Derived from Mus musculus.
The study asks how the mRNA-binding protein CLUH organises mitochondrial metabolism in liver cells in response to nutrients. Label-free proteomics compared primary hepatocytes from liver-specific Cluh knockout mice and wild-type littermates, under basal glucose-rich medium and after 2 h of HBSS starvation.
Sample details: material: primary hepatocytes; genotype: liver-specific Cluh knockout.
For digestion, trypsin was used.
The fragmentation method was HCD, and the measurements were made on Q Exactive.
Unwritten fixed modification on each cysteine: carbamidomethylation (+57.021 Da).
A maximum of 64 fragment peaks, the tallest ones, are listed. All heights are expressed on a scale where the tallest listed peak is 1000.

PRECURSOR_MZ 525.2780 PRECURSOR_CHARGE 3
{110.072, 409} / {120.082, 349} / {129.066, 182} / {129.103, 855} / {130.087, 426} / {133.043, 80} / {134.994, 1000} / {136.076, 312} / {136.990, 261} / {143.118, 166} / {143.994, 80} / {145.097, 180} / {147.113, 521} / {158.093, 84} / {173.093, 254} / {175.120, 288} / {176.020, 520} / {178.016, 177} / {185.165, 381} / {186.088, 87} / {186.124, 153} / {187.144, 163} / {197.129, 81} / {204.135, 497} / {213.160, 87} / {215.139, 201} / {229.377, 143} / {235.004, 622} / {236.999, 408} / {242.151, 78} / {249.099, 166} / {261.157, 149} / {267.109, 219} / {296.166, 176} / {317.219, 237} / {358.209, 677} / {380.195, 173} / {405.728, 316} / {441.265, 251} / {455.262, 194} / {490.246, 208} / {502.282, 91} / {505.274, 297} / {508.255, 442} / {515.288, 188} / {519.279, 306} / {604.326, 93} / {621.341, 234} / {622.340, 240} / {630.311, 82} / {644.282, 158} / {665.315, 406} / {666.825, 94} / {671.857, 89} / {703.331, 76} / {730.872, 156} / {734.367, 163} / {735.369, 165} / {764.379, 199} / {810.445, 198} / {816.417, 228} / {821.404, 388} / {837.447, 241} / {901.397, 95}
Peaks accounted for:
147.113 → y1 +K
204.135 → y2 +G
261.157 → y3 +G
358.209 → y4 +P
505.274 → y5 +F
665.315 → y6 +C
764.379 → y7 +V
666.825 → y12++
730.872 → y13++ +K
810.445 → b7
405.728 → b7++
455.262 → b8++ +V
129.103 → y1-H2O
130.087 → y1-NH3
186.124 → y2-H2O
519.279 → precursor-H2O+++
120.082 → imm. F
133.043 → imm. C(cam)
First choice: LKREPGEVCFPGGK (high)
Mods: only the fixed ones; Monoisotopic mass: 1572.8082 Da; Precursor error: +2.5 ppm; Backbone bonds with an ion: 9 of 13; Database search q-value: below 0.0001; Source protein: Peroxisomal coenzyme A diphosphatase NUDT7 (Nudt7, Q99P30); Protein positions: 64-77; Taxon: Mus musculus; Order not shown by the fragments: R3-E7